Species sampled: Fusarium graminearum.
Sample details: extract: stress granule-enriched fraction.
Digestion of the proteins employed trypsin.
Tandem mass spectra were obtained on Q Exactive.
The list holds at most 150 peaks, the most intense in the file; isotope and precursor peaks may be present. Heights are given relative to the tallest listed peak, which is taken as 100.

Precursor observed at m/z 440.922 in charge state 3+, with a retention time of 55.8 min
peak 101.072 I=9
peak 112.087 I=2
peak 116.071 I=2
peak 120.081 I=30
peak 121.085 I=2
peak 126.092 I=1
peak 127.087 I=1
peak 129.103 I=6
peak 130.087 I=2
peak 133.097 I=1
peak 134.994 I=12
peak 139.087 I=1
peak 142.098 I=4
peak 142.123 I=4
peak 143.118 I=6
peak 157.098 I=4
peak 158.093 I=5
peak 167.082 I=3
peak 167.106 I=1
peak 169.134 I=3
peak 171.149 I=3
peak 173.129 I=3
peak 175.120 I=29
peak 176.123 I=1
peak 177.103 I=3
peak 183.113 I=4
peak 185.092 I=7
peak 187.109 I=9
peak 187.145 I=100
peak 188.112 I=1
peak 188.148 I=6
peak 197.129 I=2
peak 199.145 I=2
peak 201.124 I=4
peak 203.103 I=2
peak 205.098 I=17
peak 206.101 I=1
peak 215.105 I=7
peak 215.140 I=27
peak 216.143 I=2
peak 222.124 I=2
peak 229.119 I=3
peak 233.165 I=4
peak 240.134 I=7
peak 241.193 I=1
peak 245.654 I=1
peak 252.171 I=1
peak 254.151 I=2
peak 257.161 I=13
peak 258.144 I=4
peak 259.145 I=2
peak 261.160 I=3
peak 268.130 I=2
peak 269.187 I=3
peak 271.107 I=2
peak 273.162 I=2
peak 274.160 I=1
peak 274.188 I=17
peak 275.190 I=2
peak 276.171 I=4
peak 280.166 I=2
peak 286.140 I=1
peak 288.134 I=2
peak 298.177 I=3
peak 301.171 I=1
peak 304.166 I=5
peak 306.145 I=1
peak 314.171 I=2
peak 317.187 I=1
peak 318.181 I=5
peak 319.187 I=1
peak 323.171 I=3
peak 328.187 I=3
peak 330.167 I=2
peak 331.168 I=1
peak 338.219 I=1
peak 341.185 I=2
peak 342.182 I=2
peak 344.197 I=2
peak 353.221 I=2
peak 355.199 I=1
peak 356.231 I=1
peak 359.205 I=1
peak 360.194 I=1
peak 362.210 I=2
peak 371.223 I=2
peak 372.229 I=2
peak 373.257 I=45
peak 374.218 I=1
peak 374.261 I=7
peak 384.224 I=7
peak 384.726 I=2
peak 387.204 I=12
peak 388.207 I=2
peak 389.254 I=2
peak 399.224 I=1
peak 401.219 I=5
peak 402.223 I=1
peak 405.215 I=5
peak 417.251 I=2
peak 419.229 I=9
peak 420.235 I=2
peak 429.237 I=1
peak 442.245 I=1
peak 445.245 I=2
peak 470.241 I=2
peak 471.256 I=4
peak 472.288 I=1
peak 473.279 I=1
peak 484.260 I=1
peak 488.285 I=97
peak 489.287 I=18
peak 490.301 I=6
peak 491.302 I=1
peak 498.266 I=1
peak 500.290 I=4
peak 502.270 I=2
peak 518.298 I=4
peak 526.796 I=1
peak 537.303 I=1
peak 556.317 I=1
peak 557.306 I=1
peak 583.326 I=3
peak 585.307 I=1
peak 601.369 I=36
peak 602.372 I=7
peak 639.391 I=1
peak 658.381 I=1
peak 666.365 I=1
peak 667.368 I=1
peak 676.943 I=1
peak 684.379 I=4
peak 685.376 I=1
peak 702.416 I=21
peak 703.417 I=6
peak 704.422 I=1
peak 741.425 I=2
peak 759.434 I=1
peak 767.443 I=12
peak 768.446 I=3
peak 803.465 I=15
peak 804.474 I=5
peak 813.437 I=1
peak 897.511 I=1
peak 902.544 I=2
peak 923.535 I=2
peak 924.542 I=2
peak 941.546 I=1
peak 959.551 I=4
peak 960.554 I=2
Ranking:
  TLFGVTTLDVVR (prob. 0.99)
PTMs: none
Calculated mass: 1319.7449 Da
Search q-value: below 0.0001
Protein: Malate dehydrogenase (FUG_LOCUS477691, A0A2H3HBP4)
Taxon: Gibberella zeae
Neutral mass: 1319.744 Da
Labelled peaks: 175.120 y_1+ +R, 274.188 y_2+ +V, 373.257 y_3+ +V, 488.285 y_4+ +D, 601.369 y_5+ +L, 702.416 y_6+ +T, 803.465 y_7+ +T, 959.551 y_9+ +GV, 215.140 b_2+ +TL, 362.210 b_3+ +F, 419.229 b_4+ +G, 518.298 b_5+ +V, 158.093 y_1-NH3+, 257.161 y_2-NH3+, 356.231 y_3-NH3+, 471.256 y_4-NH3+, 941.546 y_9-H2O+, 197.129 b_2-H2O+, 344.197 b_3-H2O+, 401.219 b_4-H2O+, 500.290 b_5-H2O+, 187.145 a_2+, 490.301 a_5+, 129.103 internal GV-CO, 157.098 internal GV, 171.149 internal VV-CO, 173.129 internal VT-CO, 177.103 internal FG-CO, 183.113 internal VT-H2O, 185.092 internal TT-H2O, 187.109 internal DV-CO, 199.145 internal VV, 201.124 internal VT, 203.103 internal TT, 205.098 internal FG, 215.105 internal DV, 229.119 internal LD, 233.165 internal LF-CO, 240.134 internal GVT-H2O, 258.144 internal GVT, 261.160 internal LF, 304.166 internal FGV, 314.171 internal DVV, 318.181 internal LFG, 328.187 internal LDV, 330.167 internal TLD, 405.215 internal FGVT, 417.251 internal LFGV, 429.237 internal TLDV, 112.087 imm. R-NH3, 120.081 imm. F, 121.085 imm. F 13C, 176.123 y_1+ 13C, 188.112 internal DV-CO 13C, 188.148 a_2+ 13C, 206.101 internal FG 13C, 216.143 b_2+ 13C, 275.190 y_2+ 13C, 319.187 internal LFG 13C, 331.168 internal TLD 13C, 374.261 y_3+ 13C, 402.223 b_4-H2O+ 13C, 420.235 b_4+ 13C, 489.287 y_4+ 13C, 491.302 a_5+ 13C, 602.372 y_5+ 13C, 703.417 y_6+ 13C, 704.422 y_6+ 13C2, 804.474 y_7+ 13C, 960.554 y_9+ 13C